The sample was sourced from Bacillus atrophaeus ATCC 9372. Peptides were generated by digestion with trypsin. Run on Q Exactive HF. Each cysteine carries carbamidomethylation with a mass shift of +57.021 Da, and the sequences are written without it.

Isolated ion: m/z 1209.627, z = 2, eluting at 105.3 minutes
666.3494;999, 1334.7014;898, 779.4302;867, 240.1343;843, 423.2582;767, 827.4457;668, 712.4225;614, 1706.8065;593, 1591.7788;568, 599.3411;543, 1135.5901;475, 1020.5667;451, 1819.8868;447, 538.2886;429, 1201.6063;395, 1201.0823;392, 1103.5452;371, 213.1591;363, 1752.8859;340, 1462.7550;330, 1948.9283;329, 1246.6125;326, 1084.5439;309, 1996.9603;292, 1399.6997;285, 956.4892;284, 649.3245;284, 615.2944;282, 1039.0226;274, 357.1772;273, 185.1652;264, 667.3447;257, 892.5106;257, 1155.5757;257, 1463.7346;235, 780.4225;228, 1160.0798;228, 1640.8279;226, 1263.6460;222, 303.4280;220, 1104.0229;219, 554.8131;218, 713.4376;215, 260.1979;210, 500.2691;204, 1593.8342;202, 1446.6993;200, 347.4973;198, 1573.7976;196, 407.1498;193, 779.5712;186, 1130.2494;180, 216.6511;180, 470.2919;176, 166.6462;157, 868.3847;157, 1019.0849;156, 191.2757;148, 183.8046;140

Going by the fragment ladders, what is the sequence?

A neutral mass of 2417.239 Da follows from the precursor at m/z 1209.627 with charge 2+.

y series | from C-terminus | start H2O + H+ (19.018):
y2 260.1979: +241.1801 = tentatively K + L/I, order unknown
y3 423.2582: +163.0603 = Y
y4 538.2886: +115.0304 = D
y5 666.3494: +128.0608 = Q
y6 779.4302: +113.0808 = L/I
y7 892.5106: +113.0804 = L/I
y8 1020.5667: +128.0561 = Q
y9 1135.5901: +115.0234 = D
y10 1263.6460: +128.0559 = Q
y11 1334.7014: +71.0554 = A
y12 1462.7550: +128.0536 = Q
y13 1591.7788: +129.0238 = E
y14 1706.8065: +115.0277 = D
y15 1819.8868: +113.0803 = L/I
y16 1948.9283: +129.0415 = E
Subtracting the last y ion from MH+: 469.32 = residues left unassigned

b series, N-terminal residue first, counted from a proton (1.007):
b2 213.1591: +212.1518 = tentatively L/I + V, order unknown
b4 470.2919: +257.1328 = tentatively A + W, or E + K, or R + T, order unknown
b5 599.3411: +129.0492 = E
b6 712.4225: +113.0814 = L/I
b7 827.4457: +115.0232 = D
b8 956.4892: +129.0435 = E
b9 1084.5439: +128.0547 = Q
b10 1155.5757: +71.0318 = A
b ion 1752.8859: +597.3102 = residues left unassigned

Sequence with mass gaps: [212.1518 Da][257.1328 Da]ELDEQAQDQLLQDY[241.1801 Da]. Leu and Ile weigh the same, so both are written L.

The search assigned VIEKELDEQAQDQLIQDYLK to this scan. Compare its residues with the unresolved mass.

212.1518 Da is VI, whose residues add up to 212.152.
257.1328 Da is EK, whose residues add up to 257.138.
241.1801 Da is LK, whose residues add up to 241.179.
The whole peptide comes to 2417.233 Da, against 2417.239 measured.

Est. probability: 99%
What each peak is: y2 at 260.1979, y3 at 423.2582, y4 at 538.2886, y5 at 666.3494, y6 at 779.4302, y7 at 892.5106, y8 at 1020.5667, y9 at 1135.5901, y10 at 1263.6460, y11 at 1334.7014, y12 at 1462.7550, y13 at 1591.7788, y14 at 1706.8065, y15 at 1819.8868, y16 at 1948.9283, y17++ at 1039.0226, y18++ at 1103.5452, y19++ at 1160.0798, b2 at 213.1591, b4 at 470.2919, b5 at 599.3411, b6 at 712.4225, b7 at 827.4457, b8 at 956.4892, b9 at 1084.5439, b10 at 1155.5757, b15 at 1752.8859, y5-NH3 at 649.3245, y10-NH3 at 1246.6125, y13-H2O at 1573.7976, a2 at 185.1652, DQL internal at 357.1772, IEKE internal at 500.2691